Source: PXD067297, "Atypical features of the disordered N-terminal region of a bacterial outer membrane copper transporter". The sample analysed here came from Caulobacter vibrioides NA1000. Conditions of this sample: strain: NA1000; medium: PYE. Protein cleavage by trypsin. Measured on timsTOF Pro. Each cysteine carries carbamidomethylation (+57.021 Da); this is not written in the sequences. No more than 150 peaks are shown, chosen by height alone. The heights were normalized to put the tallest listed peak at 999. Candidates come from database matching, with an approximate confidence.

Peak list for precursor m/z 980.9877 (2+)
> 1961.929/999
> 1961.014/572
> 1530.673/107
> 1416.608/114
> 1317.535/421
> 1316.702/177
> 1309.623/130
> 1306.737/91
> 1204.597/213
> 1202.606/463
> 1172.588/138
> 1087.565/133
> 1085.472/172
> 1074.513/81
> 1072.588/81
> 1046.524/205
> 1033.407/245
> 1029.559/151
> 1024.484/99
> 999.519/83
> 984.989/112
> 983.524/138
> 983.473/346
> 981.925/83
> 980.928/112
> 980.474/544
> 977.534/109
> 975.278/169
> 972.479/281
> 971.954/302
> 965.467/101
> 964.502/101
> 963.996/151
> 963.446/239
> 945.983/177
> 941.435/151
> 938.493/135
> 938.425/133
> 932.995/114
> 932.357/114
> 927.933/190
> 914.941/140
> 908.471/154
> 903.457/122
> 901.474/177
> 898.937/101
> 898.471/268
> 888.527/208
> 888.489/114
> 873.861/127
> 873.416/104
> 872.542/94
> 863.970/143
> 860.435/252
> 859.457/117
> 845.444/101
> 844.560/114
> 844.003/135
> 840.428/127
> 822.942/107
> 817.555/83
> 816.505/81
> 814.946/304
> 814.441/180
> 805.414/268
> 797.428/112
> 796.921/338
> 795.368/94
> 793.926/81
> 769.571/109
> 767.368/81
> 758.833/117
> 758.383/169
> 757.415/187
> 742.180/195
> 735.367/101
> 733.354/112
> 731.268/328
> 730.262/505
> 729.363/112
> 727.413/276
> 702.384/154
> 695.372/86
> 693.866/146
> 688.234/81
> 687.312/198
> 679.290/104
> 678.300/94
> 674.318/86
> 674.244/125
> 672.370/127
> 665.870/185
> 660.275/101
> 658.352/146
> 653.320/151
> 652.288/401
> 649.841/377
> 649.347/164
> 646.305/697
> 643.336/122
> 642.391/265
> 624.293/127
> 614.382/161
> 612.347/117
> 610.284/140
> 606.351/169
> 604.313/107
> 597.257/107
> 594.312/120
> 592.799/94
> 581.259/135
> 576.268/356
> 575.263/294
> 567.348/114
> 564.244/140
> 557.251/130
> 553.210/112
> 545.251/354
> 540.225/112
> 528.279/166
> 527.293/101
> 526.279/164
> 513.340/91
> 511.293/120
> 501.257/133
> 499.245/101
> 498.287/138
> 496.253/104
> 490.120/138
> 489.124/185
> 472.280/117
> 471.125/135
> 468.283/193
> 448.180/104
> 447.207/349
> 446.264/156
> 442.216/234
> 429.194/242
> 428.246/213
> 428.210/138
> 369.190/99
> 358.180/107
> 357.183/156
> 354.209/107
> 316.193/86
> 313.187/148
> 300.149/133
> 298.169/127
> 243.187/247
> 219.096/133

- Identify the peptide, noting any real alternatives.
  DALKPQDGLYTLAQLDAE
Probability: 99%

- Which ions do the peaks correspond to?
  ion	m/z
y2	219.096
b3	300.149
internal-LAQ	313.187
internal-AQLD	428.210
b4	428.246
y4-18	429.194
y4	447.207
y5-18	557.251
y5	575.263
b11-18^2+	592.799
y6	646.305
b12-18^2+	649.347
b12-17^2+	649.841
b12^2+	658.352
internal-PQDGLY	674.318
b13^2+	693.866
b15^2+	814.441
b15^2+ M+1	814.946
y8	860.435
b17-18^2+	898.471
b9	938.493
precursor-17^2+	972.479
b11	1202.606

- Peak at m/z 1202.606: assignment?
  m/z 1202.606 corresponds to b11, i.e. the first 11 residues (DALKPQDGLYT), charge 1+.

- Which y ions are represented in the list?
  y2, y4, y5, y6 and y8.